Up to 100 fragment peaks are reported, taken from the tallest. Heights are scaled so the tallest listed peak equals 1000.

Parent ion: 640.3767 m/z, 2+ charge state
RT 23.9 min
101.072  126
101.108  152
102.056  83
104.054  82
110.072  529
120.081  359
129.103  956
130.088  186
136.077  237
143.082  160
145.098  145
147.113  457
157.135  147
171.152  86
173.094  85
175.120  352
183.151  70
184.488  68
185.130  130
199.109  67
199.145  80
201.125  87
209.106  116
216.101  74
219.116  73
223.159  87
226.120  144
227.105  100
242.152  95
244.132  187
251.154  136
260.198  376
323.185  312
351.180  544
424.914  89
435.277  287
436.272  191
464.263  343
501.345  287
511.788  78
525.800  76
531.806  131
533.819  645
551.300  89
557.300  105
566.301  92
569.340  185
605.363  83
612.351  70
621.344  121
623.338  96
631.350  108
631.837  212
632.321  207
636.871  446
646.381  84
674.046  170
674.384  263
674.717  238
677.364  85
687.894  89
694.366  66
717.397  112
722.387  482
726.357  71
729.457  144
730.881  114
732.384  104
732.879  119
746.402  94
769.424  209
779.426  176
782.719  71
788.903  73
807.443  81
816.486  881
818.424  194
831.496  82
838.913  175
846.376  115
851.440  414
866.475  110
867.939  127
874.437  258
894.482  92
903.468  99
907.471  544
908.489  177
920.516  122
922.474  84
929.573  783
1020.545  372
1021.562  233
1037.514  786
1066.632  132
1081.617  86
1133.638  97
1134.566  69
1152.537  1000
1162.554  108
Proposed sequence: AAAHLSLDAGILK (99%)
Elemental formula: C57H98N16O17 | Mass error: +7.2 ppm | Share of listed intensity explained: 41% | Cleavages seen: 9 of 12 | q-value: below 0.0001 | Measured neutral mass: 1278.739 Da | Order not fixed by the main ion series: L7-D8, A9-G10
Assignments: Imm-K (101.108), Imm-H (110.072), y1-H2O (129.103), y1-NH3 (130.088), b2 (143.082), y1 (147.113), int AGI (242.152), y2 (260.198), a4 (323.185), b4 (351.180), a5 (436.272), b5 (464.263), y5 (501.345), y10(2+) (533.819), b6 (551.300), y11(2+) (569.340), b7-H2O (646.381), y7 (729.457), y8 (816.486), b10 (907.471), y9 (929.573), b11 (1020.545), y10 (1066.632), b12 (1133.638)
Probably co-isolated: KDWETADFIR, 2+, precursor 640.82. Ions: y1 (175.120), b2 (244.132), y3 (435.277), y6 (722.387), y8 (1037.514), y9 (1152.537)

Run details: The analysed material came from Acididesulfobacillus acetoxydans. Acididesulfobacillus acetoxydans, an acidophilic sulfate reducer, was grown with nitrate or sulfate as electron acceptor to find enzymes of dissimilatory nitrate reduction to ammonium. Comparative proteomics of four biological replicates per condition was performed. Sample details: strain: DSM 29876; material: cells; medium: anoxic basal medium with glycerol and yeast extract; time: mid-exponential phase; treatment: nitrate as electron acceptor (20 mM nitrate). Digestion enzyme: trypsin. For these measurements the instrument was Orbitrap Exploris 480 and fragmentation was done by HCD.